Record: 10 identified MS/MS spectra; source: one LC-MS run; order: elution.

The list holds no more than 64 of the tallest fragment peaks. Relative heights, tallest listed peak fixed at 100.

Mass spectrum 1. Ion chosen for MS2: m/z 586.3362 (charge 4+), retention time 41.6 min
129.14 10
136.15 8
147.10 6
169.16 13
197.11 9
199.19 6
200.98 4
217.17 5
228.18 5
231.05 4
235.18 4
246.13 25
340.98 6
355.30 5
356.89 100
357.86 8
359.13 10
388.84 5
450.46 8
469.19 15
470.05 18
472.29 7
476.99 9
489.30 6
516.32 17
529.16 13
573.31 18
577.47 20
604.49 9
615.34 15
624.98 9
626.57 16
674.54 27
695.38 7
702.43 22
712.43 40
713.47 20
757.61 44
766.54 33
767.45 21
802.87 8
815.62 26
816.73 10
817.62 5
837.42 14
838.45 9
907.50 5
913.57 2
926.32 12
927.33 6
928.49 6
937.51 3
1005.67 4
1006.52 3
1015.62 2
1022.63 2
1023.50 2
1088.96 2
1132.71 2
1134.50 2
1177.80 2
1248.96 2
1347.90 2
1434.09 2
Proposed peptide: VVRPQGAEPAKDVPSVPVLNAAK
Match confidence: 99%
Calculated monoisotopic mass: 2341.3118 Da
Protein match: Calmodulin-regulated spectrin-associated protein 2 (Camsap2, Q8C1B1)
Residues: 335-357
Fragment assignments: y(1)-H2O = 129.14 | y(1) = 147.10 | b(2) = 199.19 | b(3) = 355.30 | y(7)²⁺ = 356.89 | y(5) = 516.32 | y(6) = 615.34 | b(12)²⁺ = 624.98 | b(13)²⁺ = 674.54 | y(7)-NH3 = 695.38 | y(7) = 712.43 | y(7) M+1 = 713.47 | b(15)-H2O²⁺ = 757.61 | b(15)²⁺ = 766.54 | b(8) = 837.42 | b(8) M+1 = 838.45 | b(10) = 1005.67 | b(13) = 1347.90

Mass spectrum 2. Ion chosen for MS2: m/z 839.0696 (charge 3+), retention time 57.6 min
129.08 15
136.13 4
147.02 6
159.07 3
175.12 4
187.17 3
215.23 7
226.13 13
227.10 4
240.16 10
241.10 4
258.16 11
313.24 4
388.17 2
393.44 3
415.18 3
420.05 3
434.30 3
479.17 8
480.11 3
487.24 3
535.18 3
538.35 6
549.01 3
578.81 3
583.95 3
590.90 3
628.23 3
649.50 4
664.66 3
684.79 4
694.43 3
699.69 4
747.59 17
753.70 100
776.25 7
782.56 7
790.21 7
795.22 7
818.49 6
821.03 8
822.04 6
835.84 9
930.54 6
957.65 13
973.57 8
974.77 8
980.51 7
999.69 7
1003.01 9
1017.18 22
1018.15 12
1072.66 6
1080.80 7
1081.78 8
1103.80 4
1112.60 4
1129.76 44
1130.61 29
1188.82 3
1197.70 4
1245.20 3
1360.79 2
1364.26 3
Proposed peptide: EQPQSSSGESWELLPGKEELER
Match confidence: 90%
Calculated monoisotopic mass: 2514.1874 Da
Protein match: E3 ubiquitin-protein ligase Praja-1 (Pja1, O55176)
Residues: 335-356
Fragment assignments: immonium W = 159.07 | y(1) = 175.12 | b(2)-H2O = 240.16 | b(2) = 258.16 | y(20)-H2O³⁺ = 747.59 | y(20)³⁺ = 753.70 | y(8) = 957.65 | y(17)²⁺ = 973.57 | y(18)²⁺ = 1017.18 | y(20)²⁺ = 1129.76

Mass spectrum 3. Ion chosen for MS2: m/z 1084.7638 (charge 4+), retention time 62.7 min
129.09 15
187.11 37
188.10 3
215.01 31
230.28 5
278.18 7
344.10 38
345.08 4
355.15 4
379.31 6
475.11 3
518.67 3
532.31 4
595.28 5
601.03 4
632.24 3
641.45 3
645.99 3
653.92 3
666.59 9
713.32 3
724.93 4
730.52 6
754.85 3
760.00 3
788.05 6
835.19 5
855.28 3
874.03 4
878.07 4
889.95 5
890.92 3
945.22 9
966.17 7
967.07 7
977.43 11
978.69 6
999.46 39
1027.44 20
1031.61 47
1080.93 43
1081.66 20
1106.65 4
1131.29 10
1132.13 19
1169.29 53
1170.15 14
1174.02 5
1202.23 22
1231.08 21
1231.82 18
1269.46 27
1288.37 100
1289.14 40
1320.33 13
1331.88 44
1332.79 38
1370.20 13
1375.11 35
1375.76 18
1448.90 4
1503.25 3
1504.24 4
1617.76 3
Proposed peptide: DVEMGNSVIEENEMKKPYQLIAQDNEPEKPVADSETKM
Match confidence: 90%
Calculated monoisotopic mass: 4335.0233 Da
Protein match: Excitatory amino acid transporter 1 (Slc1a3, P56564)
Residues: 506-543
Fragment assignments: a(2) = 187.11 | b(2) = 215.01 | y(2) = 278.18 | b(3) = 344.10 | y(3) = 379.31 | b(4) = 475.11 | b(5) = 532.31 | y(5) = 595.28 | y(12)²⁺ = 666.59 | y(14)²⁺ = 788.05 | y(22)³⁺ = 835.19 | b(9) or y(17)²⁺ = 945.22 | b(17)²⁺ = 966.17 | y(9) = 977.43 | y(29)³⁺ = 1131.29 | y(30)³⁺ = 1169.29 | y(31)³⁺ = 1202.23 | y(32)³⁺ = 1231.08 | y(34)³⁺ = 1288.37 | b(35)³⁺ = 1320.33 | y(35)³⁺ or y(12) = 1331.88 | y(36)³⁺ = 1375.11 | b(26)²⁺ = 1503.25

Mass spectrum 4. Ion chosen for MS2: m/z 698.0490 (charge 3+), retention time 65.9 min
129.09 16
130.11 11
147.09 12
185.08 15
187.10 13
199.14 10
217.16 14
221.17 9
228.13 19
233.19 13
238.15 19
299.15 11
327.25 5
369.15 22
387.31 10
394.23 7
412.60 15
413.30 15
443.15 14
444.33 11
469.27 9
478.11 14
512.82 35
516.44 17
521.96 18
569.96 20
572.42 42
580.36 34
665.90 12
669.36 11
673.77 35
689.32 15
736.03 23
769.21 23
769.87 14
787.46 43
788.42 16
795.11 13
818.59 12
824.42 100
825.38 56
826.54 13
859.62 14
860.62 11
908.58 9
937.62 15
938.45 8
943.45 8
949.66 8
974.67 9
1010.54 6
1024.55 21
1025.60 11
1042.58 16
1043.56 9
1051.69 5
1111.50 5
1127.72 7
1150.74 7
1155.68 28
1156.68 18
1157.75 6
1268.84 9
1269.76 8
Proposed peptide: SRPEGFLPASLLPFPAHGAK
Match confidence: 90%
Calculated monoisotopic mass: 2091.1265 Da
Protein match: SH3 domain-containing kinase-binding protein 1 (Sh3kbp1, Q8R550)
Residues: 173-192
Fragment assignments: y(1) = 147.09 | y(9)²⁺ or b(9)-H2O²⁺ = 469.27 | b(10)-H2O²⁺ = 512.82 | b(10)²⁺ = 521.96 | y(6) = 580.36 | y(19)³⁺ = 669.36 | b(7) = 787.46 | b(7) M+1 = 788.42 | y(8) = 824.42 | y(8) M+1 = 825.38 | y(9) = 937.62 | y(9) M+1 = 938.45 | b(10)-H2O = 1024.55 | b(10)-H2O M+1 = 1025.60 | b(10) = 1042.58 | b(10) M+1 = 1043.56 | b(11) = 1155.68 | b(11) M+1 = 1156.68 | b(12) = 1268.84 | b(12) M+1 = 1269.76

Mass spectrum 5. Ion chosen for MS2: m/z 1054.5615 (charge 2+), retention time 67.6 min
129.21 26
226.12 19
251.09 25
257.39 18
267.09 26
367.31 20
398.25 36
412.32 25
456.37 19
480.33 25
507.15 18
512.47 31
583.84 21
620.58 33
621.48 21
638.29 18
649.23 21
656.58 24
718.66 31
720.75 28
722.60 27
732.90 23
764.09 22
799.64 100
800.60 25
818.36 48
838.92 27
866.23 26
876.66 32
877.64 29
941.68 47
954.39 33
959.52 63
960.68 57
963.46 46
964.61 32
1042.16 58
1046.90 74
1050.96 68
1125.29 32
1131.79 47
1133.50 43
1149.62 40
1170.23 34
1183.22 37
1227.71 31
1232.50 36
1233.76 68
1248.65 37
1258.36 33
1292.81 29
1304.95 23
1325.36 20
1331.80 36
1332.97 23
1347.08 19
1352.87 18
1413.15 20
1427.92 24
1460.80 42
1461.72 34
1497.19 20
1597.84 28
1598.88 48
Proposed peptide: LIGQVHEVSSVPELLNMSR
Match confidence: 99%
Calculated monoisotopic mass: 2107.1096 Da
Protein match: Protein furry homolog (Fry, E9Q8I9)
Residues: 2855-2873
Fragment assignments: b(4) = 412.32 | y(4) = 507.15 | y(5) = 620.58 | y(14)²⁺ = 799.64 | b(8) = 876.66 | y(17)²⁺ = 941.68 | y(8) = 959.52 | b(9) = 963.46 | b(9) M+1 = 964.61 | b(11) = 1149.62 | y(11) = 1232.50 | y(12) = 1331.80 | y(12) M+1 = 1332.97 | y(13) = 1460.80 | y(13) M+1 = 1461.72 | y(14) = 1597.84

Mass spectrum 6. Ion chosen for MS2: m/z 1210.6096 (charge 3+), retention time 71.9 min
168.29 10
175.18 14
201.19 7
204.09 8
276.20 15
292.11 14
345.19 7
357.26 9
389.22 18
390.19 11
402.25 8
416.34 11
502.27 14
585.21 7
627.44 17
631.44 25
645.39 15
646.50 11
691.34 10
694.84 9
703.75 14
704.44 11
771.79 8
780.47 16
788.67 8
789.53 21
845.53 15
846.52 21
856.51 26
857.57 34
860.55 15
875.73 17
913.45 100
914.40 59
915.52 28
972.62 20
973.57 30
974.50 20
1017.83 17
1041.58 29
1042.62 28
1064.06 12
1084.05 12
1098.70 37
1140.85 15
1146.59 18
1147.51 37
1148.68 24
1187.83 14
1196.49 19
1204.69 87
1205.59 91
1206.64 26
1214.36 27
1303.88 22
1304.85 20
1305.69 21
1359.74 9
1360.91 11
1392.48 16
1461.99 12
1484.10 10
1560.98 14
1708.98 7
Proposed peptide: KSSLTQSNTSLGSDSTLSSTSGSLVYQGPGAELLTR
Match confidence: 99%
Calculated monoisotopic mass: 3628.8068 Da
Protein match: Rab11 family-interacting protein 5 (Rab11fip5, Q8R361)
Residues: 242-277
Fragment assignments: y(1) = 175.18 | y(2) = 276.20 | y(3) = 389.22 | b(4) = 416.34 | y(4) = 502.27 | b(6)-H2O = 627.44 | y(5) = 631.44 | b(6) = 645.39 | b(8) = 846.52 | y(8) = 856.51 | y(9) = 913.45 | y(9) M+1 = 914.40 | y(10) = 1041.58 | b(22)²⁺ = 1064.06 | b(23)-H2O²⁺ = 1098.70 | b(11) = 1147.51 | b(11) M+1 = 1148.68 | y(11) or b(12) = 1204.69 | y(12) = 1303.88 | y(12) M+1 = 1304.85 | y(15) = 1560.98

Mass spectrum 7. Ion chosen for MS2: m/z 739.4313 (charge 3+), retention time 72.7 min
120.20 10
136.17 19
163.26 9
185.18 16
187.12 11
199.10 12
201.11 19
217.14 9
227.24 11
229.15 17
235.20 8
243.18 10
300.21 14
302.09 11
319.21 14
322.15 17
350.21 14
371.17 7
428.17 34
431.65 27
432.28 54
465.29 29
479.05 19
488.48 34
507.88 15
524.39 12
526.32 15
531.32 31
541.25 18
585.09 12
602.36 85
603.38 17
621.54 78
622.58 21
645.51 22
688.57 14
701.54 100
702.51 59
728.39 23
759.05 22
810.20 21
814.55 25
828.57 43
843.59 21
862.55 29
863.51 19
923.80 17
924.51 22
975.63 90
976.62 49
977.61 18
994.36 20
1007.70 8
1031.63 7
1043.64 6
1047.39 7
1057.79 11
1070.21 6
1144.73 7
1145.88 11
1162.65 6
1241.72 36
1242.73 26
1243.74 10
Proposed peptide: KIHQIELIPSDQLVAVISGR
Match confidence: 99%
Calculated monoisotopic mass: 2215.2689 Da
Protein match: Serine/threonine-protein kinase MRCK alpha (Cdc42bpa, Q3UU96)
Residues: 1254-1273
Fragment assignments: y(3) = 319.21 | y(4) = 432.28 | b(8)²⁺ = 488.48 | y(5) = 531.32 | y(6) = 602.36 | y(12)²⁺ = 621.54 | y(7) = 701.54 | y(7) M+1 = 702.51 | y(8) = 814.55 | b(15)²⁺ = 843.59 | b(7) = 862.55 | b(7) M+1 = 863.51 | y(9)-H2O = 924.51 | b(8) = 975.63 | b(8) M+1 = 976.62 | y(11) = 1144.73 | y(12) = 1241.72 | y(12) M+1 = 1242.73

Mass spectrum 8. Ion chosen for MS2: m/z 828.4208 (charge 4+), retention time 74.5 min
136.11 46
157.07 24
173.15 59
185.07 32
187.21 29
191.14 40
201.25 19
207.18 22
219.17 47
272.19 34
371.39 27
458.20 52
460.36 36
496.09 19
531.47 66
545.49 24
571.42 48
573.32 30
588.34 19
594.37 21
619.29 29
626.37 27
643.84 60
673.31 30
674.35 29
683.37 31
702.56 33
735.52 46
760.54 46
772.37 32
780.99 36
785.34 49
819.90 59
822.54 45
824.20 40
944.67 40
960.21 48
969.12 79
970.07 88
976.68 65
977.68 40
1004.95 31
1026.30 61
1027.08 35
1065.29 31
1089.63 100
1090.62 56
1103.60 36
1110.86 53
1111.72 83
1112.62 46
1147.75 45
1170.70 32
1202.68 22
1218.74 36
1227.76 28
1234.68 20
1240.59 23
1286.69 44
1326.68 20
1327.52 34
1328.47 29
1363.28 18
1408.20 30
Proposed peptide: SFFVGHGPFLPSTPPVHTEANFSANTLSVPR
Match confidence: 90%
Calculated monoisotopic mass: 3309.6571 Da
Protein match: Kinase suppressor of Ras 2 (Ksr2, Q3UVC0)
Residues: 368-398
Fragment assignments: y(1)-H2O = 157.07 | a(2) = 207.18 | y(2) = 272.19 | y(3) = 371.39 | y(4) = 458.20 | b(10)²⁺ = 545.49 | y(5) = 571.42 | b(15)²⁺ = 785.34 | y(15)²⁺ = 822.54 | p-H2O⁴⁺ = 824.20 | y(9) = 944.67 | y(18)²⁺ = 969.12 | b(9) = 976.68 | b(9) M+1 = 977.68 | b(10) = 1089.63 | b(10) M+1 = 1090.62 | b(21)²⁺ = 1110.86 | y(21)²⁺ = 1111.72 | b(23)²⁺ = 1227.76

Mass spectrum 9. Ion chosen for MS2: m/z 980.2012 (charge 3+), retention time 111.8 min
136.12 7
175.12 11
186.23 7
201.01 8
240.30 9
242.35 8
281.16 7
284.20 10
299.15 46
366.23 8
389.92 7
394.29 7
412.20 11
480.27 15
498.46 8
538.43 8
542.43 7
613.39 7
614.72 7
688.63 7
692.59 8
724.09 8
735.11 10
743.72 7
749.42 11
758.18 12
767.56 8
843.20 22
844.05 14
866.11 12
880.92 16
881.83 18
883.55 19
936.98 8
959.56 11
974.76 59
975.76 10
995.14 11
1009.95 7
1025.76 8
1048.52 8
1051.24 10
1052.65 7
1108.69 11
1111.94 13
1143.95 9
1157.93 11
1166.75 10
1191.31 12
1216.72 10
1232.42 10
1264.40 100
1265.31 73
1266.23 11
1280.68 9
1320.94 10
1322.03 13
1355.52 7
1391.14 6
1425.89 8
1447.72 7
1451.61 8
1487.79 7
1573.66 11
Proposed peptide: QGLLPSLEDLLFYTIAEGQEKIPVHK
Match confidence: 90%
Calculated monoisotopic mass: 2937.5852 Da
Protein match: Glutaminase kidney isoform, mitochondrial (Gls, D3Z7P3)
Residues: 138-163
Fragment assignments: immonium Y = 136.12 | b(2) = 186.23 | b(3)-H2O = 281.16 | y(2) = 284.20 | b(3) = 299.15 | y(3)-NH3 = 366.23 | b(4)-H2O = 394.29 | b(4) = 412.20 | y(4) = 480.27 | y(14)³⁺ = 538.43 | y(22)³⁺ or b(15)-H2O²⁺ = 843.20 | y(15)²⁺ or y(23)³⁺ = 880.92 | y(16)²⁺ = 936.98 | b(10)-H2O = 1048.52 | y(18)²⁺ = 1051.24 | y(22)²⁺ = 1264.40 | y(23)²⁺ = 1320.94

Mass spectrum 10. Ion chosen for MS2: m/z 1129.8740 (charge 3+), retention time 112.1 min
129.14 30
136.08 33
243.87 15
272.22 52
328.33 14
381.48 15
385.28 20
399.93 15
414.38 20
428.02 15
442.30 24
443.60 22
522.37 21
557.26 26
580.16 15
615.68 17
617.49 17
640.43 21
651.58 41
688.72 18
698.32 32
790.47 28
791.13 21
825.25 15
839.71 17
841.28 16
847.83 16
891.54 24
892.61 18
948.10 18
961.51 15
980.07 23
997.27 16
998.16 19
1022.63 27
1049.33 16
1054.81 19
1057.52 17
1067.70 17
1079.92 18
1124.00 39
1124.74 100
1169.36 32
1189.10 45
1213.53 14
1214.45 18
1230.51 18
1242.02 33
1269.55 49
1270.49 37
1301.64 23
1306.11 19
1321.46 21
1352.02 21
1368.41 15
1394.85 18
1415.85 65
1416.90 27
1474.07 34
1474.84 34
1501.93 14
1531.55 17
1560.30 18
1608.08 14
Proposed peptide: KSLIDMYSEVLDVLSDYDASYNTQDHLPR
Match confidence: 99%
Calculated monoisotopic mass: 3386.5977 Da
Fragment assignments: immonium Y = 136.08 | y(2) = 272.22 | y(3) = 385.28 | a(4) = 414.38 | b(4) = 442.30 | y(4) = 522.37 | b(5) = 557.26 | b(11)²⁺ = 640.43 | y(11)²⁺ = 651.58 | b(12)²⁺ = 698.32 | y(13)²⁺ = 790.47 | y(14)²⁺ or b(15)²⁺ = 847.83 | y(15)²⁺ = 891.54 | y(16)²⁺ = 948.10 | y(18)²⁺ = 1054.81 | b(9) = 1067.70 | b(19)²⁺ = 1079.92 | p-H2O³⁺ = 1124.00 | y(10)-NH3 = 1213.53 | y(10) = 1230.51 | y(22)²⁺ = 1269.55 | y(11) = 1301.64 | b(12) = 1394.85 | y(24)²⁺ = 1415.85 | y(25)²⁺ = 1474.07

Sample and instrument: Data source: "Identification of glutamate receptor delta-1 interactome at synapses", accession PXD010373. Source organism: Mus musculus. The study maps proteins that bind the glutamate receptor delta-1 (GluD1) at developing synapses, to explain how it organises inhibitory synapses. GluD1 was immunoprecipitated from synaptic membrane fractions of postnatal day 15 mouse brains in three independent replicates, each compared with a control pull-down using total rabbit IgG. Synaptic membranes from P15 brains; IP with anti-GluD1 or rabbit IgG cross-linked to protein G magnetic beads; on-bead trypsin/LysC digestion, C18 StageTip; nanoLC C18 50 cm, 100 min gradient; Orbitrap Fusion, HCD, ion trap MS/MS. Sample conditions: strain: Swiss; material: brain synaptic membrane fraction; time: postnatal day 15; extract: immunoprecipitation, on-bead tryptic digest. Protease used: trypsin. These are HCD spectra acquired on Orbitrap Fusion Lumos. The fragment scans are low resolution (about ±0.5 m/z).